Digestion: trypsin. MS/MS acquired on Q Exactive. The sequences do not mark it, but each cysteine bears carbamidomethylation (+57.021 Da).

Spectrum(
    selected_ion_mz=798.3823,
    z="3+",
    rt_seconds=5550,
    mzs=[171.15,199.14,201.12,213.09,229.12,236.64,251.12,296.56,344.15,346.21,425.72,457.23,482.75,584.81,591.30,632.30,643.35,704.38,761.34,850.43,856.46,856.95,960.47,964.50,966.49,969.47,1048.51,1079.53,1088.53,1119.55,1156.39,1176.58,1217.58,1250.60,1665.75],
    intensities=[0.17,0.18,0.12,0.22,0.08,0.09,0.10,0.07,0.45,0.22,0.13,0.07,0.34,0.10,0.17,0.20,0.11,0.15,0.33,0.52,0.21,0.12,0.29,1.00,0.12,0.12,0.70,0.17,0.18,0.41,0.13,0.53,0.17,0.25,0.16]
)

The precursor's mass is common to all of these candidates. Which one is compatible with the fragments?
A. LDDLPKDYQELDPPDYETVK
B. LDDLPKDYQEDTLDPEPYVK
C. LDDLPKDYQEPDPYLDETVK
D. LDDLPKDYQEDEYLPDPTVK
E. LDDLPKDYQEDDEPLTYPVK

The peptide is LDDLPKDYQEPDPYLDETVK (C). Matches among the b and y ions: 7 for A, 7 for B, 11 for C, 7 for D and 7 for E.

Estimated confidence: 99%
Peak identities:
  591.30 y5
  704.38 y6
  964.50 y8
  482.75 y8^2+
  1079.53 y9
  1176.58 y10
  229.12 b2
  344.15 b3
  457.23 b4
  960.47 b8
  1088.53 b9
  850.43 y7-17
  425.72 y7-17^2+
  201.12 a2
  213.09 int PD
  632.30 int PKDYQ
  761.34 int PKDYQE
Likely also present: VVFMASTEGGVEIEK, 2+, precursor 798.40. Ions: b2 199.14, b3 346.21, y10 1048.51, y11 1119.55, y12 1250.60